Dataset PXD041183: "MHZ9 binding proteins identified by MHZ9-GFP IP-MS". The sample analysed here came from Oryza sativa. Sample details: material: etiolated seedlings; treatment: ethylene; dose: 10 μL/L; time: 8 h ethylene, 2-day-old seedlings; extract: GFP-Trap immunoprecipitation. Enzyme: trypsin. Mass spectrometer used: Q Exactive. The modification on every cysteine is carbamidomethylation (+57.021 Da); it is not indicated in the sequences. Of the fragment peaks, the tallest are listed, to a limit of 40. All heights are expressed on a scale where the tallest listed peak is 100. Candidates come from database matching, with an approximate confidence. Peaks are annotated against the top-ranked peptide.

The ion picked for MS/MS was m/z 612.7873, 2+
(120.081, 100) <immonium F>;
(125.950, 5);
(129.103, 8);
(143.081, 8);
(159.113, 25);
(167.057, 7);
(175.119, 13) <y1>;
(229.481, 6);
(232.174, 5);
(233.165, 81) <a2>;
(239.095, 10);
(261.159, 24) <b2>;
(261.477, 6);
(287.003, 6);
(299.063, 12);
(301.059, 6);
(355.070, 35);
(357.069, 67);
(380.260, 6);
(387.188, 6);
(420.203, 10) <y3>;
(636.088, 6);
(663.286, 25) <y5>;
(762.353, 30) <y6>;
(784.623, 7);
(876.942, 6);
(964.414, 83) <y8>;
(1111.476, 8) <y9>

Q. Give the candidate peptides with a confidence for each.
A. IFSDVQDNMR [near certain]

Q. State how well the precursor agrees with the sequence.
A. With a calculated m/z of 612.7875, the error comes to -0.3 ppm.

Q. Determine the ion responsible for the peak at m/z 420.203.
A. At m/z 420.203 the ion is y3, which denotes the last 3 residues (NMR), charge 1+.

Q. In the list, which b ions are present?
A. b2.

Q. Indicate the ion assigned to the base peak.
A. The peak at m/z 120.081 is assigned to immonium F, which represents the immonium ion of phenylalanine.